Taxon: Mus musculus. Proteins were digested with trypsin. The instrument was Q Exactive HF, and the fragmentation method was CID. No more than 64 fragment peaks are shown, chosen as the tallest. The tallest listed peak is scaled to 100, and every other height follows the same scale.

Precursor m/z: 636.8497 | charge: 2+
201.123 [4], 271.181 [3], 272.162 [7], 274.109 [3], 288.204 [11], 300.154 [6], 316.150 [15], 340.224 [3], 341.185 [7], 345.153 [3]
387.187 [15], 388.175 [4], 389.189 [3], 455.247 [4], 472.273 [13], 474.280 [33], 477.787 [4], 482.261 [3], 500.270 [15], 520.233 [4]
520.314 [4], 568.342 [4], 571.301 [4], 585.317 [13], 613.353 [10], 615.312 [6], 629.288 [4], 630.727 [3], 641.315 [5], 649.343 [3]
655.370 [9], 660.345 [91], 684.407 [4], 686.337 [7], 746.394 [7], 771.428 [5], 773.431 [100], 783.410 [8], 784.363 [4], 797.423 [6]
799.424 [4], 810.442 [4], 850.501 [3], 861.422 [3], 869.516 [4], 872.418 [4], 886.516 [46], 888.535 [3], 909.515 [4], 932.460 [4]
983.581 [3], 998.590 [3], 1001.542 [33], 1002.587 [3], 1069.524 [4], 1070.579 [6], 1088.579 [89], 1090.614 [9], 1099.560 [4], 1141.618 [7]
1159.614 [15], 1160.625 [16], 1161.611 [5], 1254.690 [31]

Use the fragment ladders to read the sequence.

For precursor m/z 636.8497 and charge 2+: neutral mass 1271.685 Da.

y series from the C-terminal end, starting value H2O + H+ (19.018):
y2 288.204: +269.186 = a gap, perhaps L/I + R
y3 474.280: +186.076 = W
y4 660.345: +186.065 = E(+57.02)
y5 773.431: +113.086 = L/I
y6 886.516: +113.085 = L/I
y7 1001.542: +115.026 = D
y8 1088.579: +87.037 = S
y9 1159.614: +71.035 = A
From the final y ion to the whole peptide (MH+): 113.08 = L/I

b ions read from the N-terminal end; the starting point is a proton (1.007):
b? 272.162: +271.155 = a stretch of undetermined residues
b? 387.187: +115.025 = D
b? 500.270: +113.083 = L/I
b? 613.353: +113.083 = L/I
b? 799.424: +186.071 = E(+57.02)
Last b ion to whole peptide (MH+, less water): 455.26 = a stretch of undetermined residues

From these steps alone: LASDLLE[+57.0215]W[gap 269.186]. L is written for L/I.

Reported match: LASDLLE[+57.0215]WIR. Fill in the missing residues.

Gap 269.186 -> IR (269.185)
Total: 1271.687 Da calculated, 1271.685 Da from the precursor.

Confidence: 0.90
Explained peaks: 271.18 y2-NH3 | 272.16 b3 | 288.20 y2 | 300.15 int. LE[+57.0215] | 316.15 int. SDL | 387.19 b4 | 472.27 a5 | 474.28 y3 | 482.26 b5-H2O | 500.27 b5 | 571.30 y9-H2O++ | 613.35 b6 | 660.35 y4 | 771.43 a7 | 773.43 y5 | 799.42 b7 | 886.52 y6 | 1001.54 y7 | 1070.58 y8-H2O | 1088.58 y8 | 1141.62 y9-H2O | 1159.61 y9 | 1160.63 y9 13C